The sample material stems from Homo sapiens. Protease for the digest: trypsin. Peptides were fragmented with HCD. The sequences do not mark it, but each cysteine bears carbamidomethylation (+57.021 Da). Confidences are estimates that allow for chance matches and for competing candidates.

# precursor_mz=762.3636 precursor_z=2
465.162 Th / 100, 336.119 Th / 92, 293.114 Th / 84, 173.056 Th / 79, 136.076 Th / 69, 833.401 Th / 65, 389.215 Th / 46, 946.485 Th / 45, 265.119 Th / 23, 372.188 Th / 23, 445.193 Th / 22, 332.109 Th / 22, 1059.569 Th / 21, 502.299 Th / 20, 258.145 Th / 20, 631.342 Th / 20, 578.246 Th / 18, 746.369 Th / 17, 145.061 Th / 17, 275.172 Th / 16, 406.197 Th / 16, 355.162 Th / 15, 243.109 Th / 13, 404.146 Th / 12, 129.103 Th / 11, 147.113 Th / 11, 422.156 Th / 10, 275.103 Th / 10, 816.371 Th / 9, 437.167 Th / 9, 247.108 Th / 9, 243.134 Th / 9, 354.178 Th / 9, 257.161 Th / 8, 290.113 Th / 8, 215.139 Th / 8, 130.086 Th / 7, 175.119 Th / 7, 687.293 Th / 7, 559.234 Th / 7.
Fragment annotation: 147.113 [y(1)] | 275.172 [y(2)] | 389.215 [y(3)] | 502.299 [y(4)] | 631.342 [y(5)] | 746.369 [y(6)] | 833.401 [y(7)] | 946.485 [y(8)] | 1059.569 [y(9)] | 173.056 [b(1)] | 336.119 [b(2)] | 465.162 [b(3)] | 578.246 [b(4)] | 129.103 [y(1)-H2O] | 130.086 [y(1)-NH3] | 257.161 [y(2)-H2O] | 258.145 [y(2)-NH3] | 372.188 [y(3)-NH3] | 816.371 [y(7)-NH3] | 145.061 [a(1)] | 437.167 [a(3)] | 215.139 [int EL-CO] | 243.109 [int NQ] | 243.134 [int EL] | 265.119 [int YE-CO] | 275.103 [int YE-H2O] | 293.114 [int YE] | 332.109 [int SDE] | 406.197 [int YEL] | 445.193 [int LSDE] | 136.076 [imm Y]
Potential peptides: {"(+43.01)-EYELLSDELNQK": "99%"}
Modifications: carbamylation on the N-terminus | Chemical formula: C65H102N16O26 | Matched intensity: 92% | Bonds covered: 11 of 11 | Organism: Homo sapiens